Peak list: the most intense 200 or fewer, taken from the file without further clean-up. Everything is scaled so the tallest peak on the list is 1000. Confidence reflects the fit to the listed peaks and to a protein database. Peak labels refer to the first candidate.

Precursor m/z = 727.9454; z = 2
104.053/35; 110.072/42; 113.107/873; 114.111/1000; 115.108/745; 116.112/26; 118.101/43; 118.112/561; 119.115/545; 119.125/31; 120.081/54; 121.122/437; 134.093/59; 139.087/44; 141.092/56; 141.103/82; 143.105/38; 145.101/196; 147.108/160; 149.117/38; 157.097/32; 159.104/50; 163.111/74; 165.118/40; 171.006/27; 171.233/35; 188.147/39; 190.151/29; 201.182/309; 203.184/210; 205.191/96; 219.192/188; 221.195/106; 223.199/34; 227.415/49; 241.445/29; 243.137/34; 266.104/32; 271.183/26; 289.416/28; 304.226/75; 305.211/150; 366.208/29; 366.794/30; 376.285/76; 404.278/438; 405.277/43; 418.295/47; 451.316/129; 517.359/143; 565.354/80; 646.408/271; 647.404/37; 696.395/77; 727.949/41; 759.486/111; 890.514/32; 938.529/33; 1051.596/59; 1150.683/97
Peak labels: 451.316 = y1 +K[iTRAQ8plex], 565.354 = y2 +N, 696.395 = y3 +M, 938.529 = y5 +EL, 1051.596 = y6 +L, 404.278 = b1 +[iTRAQ8plex]-V, 517.359 = b2 +L, 646.408 = b3 +E, 759.486 = b4 +L, 890.514 = b5 +M, 376.285 = a1, 104.053 = imm. M, 305.211 = whole tag, 113.107 = tag reporter, 114.111 = tag reporter, 115.108 = tag reporter, 116.112 = tag reporter, 118.101 = tag reporter, 118.112 = tag reporter, 119.115 = tag reporter, 121.122 = tag reporter
What it could be:
1) [iTRAQ8plex]-VLELMNK[iTRAQ8plex], confident
Intensity explained: 69%
Bond coverage: 6 of 6
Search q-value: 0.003
Precursor neutral mass: 1453.876 Da
Order taken from the database: none

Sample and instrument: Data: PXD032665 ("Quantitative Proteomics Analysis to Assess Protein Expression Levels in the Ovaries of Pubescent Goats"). Sample from Capra hircus. Sample details: strain: Anhui white goat; material: ovary; itraq mix: prepubertal and pubertal ovaries. Enzymatic digestion was performed using trypsin. Mass spectrometer: Q Exactive HF.